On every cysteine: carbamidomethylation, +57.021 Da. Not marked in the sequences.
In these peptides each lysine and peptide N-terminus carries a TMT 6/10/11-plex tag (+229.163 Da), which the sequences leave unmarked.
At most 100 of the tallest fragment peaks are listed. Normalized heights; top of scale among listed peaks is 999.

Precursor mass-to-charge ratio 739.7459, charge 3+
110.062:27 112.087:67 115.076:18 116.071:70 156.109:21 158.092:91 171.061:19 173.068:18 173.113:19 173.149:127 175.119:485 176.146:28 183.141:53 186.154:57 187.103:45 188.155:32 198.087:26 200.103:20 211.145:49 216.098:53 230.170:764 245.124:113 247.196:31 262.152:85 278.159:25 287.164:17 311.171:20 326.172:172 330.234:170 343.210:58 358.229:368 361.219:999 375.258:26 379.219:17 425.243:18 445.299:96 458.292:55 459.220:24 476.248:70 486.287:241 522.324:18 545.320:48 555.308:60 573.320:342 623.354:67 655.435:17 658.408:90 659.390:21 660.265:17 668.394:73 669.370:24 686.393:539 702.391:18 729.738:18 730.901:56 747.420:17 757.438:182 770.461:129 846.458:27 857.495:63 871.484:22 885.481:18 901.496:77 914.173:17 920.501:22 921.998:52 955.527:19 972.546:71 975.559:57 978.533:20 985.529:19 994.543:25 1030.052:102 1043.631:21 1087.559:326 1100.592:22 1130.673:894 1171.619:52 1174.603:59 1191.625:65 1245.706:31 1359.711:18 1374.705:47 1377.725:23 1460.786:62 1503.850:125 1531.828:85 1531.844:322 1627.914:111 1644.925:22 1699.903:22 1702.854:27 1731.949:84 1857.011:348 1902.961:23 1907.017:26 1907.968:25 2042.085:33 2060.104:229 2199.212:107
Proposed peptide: QQSIAGSADSKPIDVSR (high, 99%)
Error: -0.4 ppm
Share of listed intensity explained: 81%
Backbone bonds with an ion: 15 of 16
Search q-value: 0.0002
Protein: Aminoacyl tRNA synthase complex-interacting multifunctional protein 1 (AIMP1, Q12904)
Measured neutral mass: 2216.216 Da
Annotation:
imm. R-NH3	112.087
y1-NH3	158.092
y1	175.119
int QS-H2O	198.087
int PI	211.145
int QS	216.098
cleaved tag	230.170
y2-NH3	245.124
y2	262.152
int PID	326.172
a1	330.234
y3-H2O	343.210
b1	358.229
y3	361.219
int PIDV	425.243
int SK	445.299
a2	458.292
y4-NH3	459.220
y4	476.248
b2	486.287
y7^2	522.324
a3	545.320
b3-H2O	555.308
b3	573.320
y9^2	623.354
int SKPI	655.435
a4	658.408
b4-H2O	668.394
b4-NH3	669.370
b4	686.393
y11^2	702.391
y12^2	730.901
b5	757.438
b13^2	871.484
b7	901.496
b14-NH3^2	920.501
y16-NH3^2	921.998
b8	972.546
b15^2	978.533
y7	1043.631
b9	1087.559
y8	1130.673
b10	1174.603
y9	1245.706
y12	1460.786
a11	1503.850
y13	1531.828
b11	1531.844
y14-NH3	1627.914
y14	1644.925
y15	1731.949
b14	1857.011

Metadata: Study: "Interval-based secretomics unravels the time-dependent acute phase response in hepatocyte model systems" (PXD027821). The sample analysed here came from Homo sapiens. The study measures time-resolved protein secretion of the hepatocyte cell lines HepG2 and HepaRG after acute-phase stimulation with IL1b or IL6, using short serum-free collection windows over several days. It also tests ADAM and matrix metalloprotease inhibitors, such as TAPI-0, for their effect on cell surface shedding. Samples were multiplexed with TMT labels. Recorded for this sample: material: secretome (cell culture supernatant). The peptides result from digestion with trypsin. Tandem mass spectra were obtained on Q Exactive.